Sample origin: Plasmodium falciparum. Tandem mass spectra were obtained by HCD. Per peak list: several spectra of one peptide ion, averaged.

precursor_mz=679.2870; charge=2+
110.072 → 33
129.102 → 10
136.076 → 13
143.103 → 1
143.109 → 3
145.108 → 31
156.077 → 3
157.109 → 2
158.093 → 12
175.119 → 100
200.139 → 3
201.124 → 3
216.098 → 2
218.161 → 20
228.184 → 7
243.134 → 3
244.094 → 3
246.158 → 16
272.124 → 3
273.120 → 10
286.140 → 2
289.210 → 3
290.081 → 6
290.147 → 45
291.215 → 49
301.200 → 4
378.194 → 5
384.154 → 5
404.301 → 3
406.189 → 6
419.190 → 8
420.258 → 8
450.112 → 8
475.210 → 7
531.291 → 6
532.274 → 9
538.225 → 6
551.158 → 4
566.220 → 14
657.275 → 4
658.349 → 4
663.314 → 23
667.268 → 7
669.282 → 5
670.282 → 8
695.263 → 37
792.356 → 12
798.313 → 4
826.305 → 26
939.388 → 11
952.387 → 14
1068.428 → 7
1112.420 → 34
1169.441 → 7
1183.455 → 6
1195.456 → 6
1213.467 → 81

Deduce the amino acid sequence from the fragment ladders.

The precursor sits at m/z 679.2870 with charge 2+, so the neutral mass is 1356.559 Da.

Beginning at water plus a proton (19.018), read the y ions from the C-terminus:
y1 175.119: +156.101 = R
y2 290.147: +115.028 = D
y3 419.190: +129.043 = E
y4 532.274: +113.084 = L/I
y5 663.314: +131.040 = M
y6 792.356: +129.042 = E
y? 952.387: +160.031 = a mass that would fit C + G
y? 1112.420: +160.033 = a mass that would fit C + G
The whole peptide (MH+) lies 245.15 above the last y ion, matching T with the terminal +144.10

In the b series, reading runs from the N-terminus and begins at a proton (1.007):
b1 246.158: +245.151 = T with the terminal +144.10
b? 406.189: +160.031 = a mass that would fit C + G
b? 566.220: +160.031 = a mass that would fit C + G
b? 695.263: +129.043 = E
b? 826.305: +131.042 = M
b? 939.388: +113.083 = L/I
b? 1068.428: +129.040 = E
b? 1183.455: +115.027 = D
MH+ less water exceeds the last b ion by 156.10, corresponding to R

Putting the steps together: (itraq4)-T[160.031 Da][160.031 Da]EMLEDR. This is not a full sequence. I and L are not distinguished.

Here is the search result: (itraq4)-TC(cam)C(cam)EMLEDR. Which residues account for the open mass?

- C(cam): calculated 160.031, observed 160.031
- C(cam): calculated 160.031, observed 160.031
Peptide mass: 1356.559 Da (calculated).

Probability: 0.99
Ions assigned: 145.108 (intact tag) | 157.109 (y1-H2O) | 158.093 (y1-NH3) | 175.119 (y1) | 218.161 (a1) | 243.134 (LE internal) | 246.158 (b1) | 273.120 (y2-NH3) | 290.081 (C(cam)E internal) | 290.147 (y2) | 378.194 (a2) | 406.189 (b2) | 419.190 (y3) | 450.112 (C(cam)C(cam)E internal) | 532.274 (y4) | 538.225 (a3) | 566.220 (b3) | 663.314 (y5) | 667.268 (a4) | 670.282 (p-H2O 2+) | 695.263 (b4) | 792.356 (y6) | 798.313 (a5) | 826.305 (b5) | 939.388 (b6) | 952.387 (y7) | 1068.428 (b7) | 1112.420 (y8) | 1183.455 (b8)